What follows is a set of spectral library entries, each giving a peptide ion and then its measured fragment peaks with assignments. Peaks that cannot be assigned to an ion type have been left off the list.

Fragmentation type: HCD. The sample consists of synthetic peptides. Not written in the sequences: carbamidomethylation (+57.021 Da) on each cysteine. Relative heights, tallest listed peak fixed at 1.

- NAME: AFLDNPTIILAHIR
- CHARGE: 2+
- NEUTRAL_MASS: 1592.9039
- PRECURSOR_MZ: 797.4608
#Ion m/z	Intensity	ion
120.081	0.08	immonium F
175.119	0.15	y1
191.118	0.11	a2
219.113	0.30	b2
261.160	0.06	internal-FL
288.203	0.07	y2
332.197	0.12	b3
343.162	0.10	internal-LDN
411.297	0.08	internal-IILA
425.263	0.21	y3
447.224	0.11	b4
496.299	0.25	y4
517.330	0.19	y9^2
544.241	0.10	b5-17
561.267	0.22	b5
574.352	0.23	y10^2
609.383	0.29	y5
631.863	0.18	y11^2
688.406	0.33	y12^2
722.468	0.47	y6
761.940	0.06	y13^2
788.950	0.74	parent-17^2
835.552	0.17	y7
872.453	0.08	b8
936.600	0.14	y8
1033.653	1.00	y9
1147.694	0.15	y10
1262.720	0.23	y11
1289.685	0.06	b12-17
Confidence in the match: 99%

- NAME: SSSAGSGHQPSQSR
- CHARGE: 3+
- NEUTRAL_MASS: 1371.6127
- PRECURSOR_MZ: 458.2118
#Ion m/z	Intensity	ion
129.066	0.09	internal-AG
131.082	0.06	internal-SA-28
147.077	0.23	a2
157.060	0.04	b2-18
159.076	0.08	internal-SA
175.072	0.23	b2
175.119	0.03	y1
244.093	0.11	b3-18
262.103	0.05	b3
315.130	0.07	b4-18
410.177	0.03	internal-SGHQ
420.212	0.03	y7^2
448.720	0.07	y8^2
452.208	0.13	parent-18^3
492.236	0.14	y9^2
511.744	0.03	y10-18^2
512.237	0.04	y10-17^2
520.747	0.91	y10^2
556.265	0.44	y11^2
574.296	0.31	y5
590.776	0.09	y12-18^2
599.781	1.00	y12^2
634.291	0.03	y13-18^2
643.296	0.12	y13^2
702.352	0.08	y6
Confidence in the match: 99%

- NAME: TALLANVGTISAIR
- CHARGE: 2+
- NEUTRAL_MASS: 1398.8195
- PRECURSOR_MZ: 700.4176
#Ion m/z	Intensity	ion
145.097	0.02	a2
173.092	0.11	b2
175.119	0.07	y1
227.175	0.02	internal-LL
286.176	0.40	b3
288.203	0.04	y2
298.214	0.02	internal-ALL
359.240	0.08	y3
371.265	0.06	a4
381.250	0.02	b4-18
399.260	0.22	b4
442.301	0.05	a5
446.272	0.22	y4
452.288	0.07	b5-18
470.297	0.20	b5
549.316	0.02	y11-17^2
557.834	0.08	y11^2
559.357	0.07	y5
566.332	0.02	b6-18
567.312	0.10	b6-17
584.341	0.08	b6
605.859	0.03	y12-17^2
606.364	0.03	y12-17^2+i
614.374	0.21	y12^2
655.414	0.03	a7
660.406	0.12	y6
665.400	0.03	b7-18
666.383	0.18	b7-17
683.410	0.34	b7
691.415	0.12	parent-18^2
691.911	0.18	parent-17^2
717.426	1.00	y7
723.411	0.03	b8-17
740.431	0.02	b8
816.494	0.21	y8
823.468	0.02	b9-18
824.449	0.02	b9-17
841.483	0.03	b9
930.537	0.47	y9
936.550	0.04	b10-18
954.569	0.03	b10
984.542	0.03	y10-17
1001.574	0.52	y10
1097.629	0.01	y11-17
1114.656	0.19	y11
1227.745	0.02	y12
Confidence in the match: 99%